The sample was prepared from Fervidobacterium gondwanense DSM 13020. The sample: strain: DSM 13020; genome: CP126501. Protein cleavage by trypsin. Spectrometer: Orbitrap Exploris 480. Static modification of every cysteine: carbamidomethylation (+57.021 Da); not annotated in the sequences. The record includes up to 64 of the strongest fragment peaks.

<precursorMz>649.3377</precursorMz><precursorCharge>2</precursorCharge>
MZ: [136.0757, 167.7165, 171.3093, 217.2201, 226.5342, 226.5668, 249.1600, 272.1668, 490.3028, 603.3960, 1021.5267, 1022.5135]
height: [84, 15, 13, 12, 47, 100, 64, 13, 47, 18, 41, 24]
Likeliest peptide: LYSDESLPFVK
Match confidence: 90%
Alternative assignments: -
Mods: none
Elemental formula: C61H92N12O19
Theoretical neutral mass: 1296.6602 Da
Share of listed intensity explained: 53%
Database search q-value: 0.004
Species: Fervidobacterium gondwanense
Observed mass: 1296.661 Da
Stretches of unproven order: L1-Y2, S3-S6, P8-K11
Peak assignments: 136.08 -> Imm-Y, 249.16 -> a2, 490.30 -> y4, 1021.53 -> y9, 603.40 -> y5